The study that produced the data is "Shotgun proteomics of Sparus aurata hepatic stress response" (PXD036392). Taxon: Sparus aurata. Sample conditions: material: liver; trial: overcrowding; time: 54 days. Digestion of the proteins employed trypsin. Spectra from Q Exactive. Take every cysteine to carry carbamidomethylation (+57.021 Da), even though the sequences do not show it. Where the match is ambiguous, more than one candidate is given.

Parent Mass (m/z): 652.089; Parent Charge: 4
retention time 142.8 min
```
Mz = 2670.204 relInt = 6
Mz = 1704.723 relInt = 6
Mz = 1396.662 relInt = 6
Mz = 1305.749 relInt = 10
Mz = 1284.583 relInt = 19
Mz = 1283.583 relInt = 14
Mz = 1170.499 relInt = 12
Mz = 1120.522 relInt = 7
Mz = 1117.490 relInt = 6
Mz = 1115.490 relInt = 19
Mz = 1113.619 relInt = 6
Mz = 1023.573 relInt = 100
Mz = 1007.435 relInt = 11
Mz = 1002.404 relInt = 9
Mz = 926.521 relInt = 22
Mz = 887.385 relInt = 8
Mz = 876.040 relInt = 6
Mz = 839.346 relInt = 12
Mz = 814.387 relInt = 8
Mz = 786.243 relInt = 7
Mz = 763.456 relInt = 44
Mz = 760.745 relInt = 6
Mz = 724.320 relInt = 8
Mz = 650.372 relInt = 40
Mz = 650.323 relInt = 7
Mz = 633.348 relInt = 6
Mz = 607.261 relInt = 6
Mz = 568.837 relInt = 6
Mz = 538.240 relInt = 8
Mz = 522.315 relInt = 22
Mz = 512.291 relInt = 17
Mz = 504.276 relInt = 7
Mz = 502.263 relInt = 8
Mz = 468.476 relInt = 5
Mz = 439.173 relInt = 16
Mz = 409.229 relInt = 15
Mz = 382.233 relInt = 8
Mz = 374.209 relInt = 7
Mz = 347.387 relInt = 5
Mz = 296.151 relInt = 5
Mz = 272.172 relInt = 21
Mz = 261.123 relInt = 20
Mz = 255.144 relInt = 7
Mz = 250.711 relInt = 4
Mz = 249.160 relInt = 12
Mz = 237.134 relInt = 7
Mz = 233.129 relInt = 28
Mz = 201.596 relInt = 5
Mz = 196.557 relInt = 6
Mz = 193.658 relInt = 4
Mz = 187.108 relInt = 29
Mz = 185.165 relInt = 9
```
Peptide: SVIYDWVHWDPALPYIQIHPR
Probability: 90%
Could also be: none in contention
Calculated monoisotopic mass: 2604.3278 Da
Bond coverage: 9 of 20
Species: Sparus aurata
Measured neutral mass: 2604.327 Da
Residues the ladder does not order: S1-V2, I3-A12, P20-R21
Annotated peaks:
mz,ion
187.108,b2
233.129,PY-CO internal
237.134,VH internal
255.144,y2-NH3
261.123,PY internal
272.172,y2
374.209,LPY internal
382.233,y6 2+
409.229,y3
439.173,HWD internal
502.263,PYIQ internal
512.291,y8 2+
522.315,y4
538.240,DWVH internal
568.837,y9 2+
633.348,y5-NH3
650.372,y5
763.456,y6
926.521,y7
1023.573,y8
1283.583,b10-H2O
1284.583,b10-H2O M+1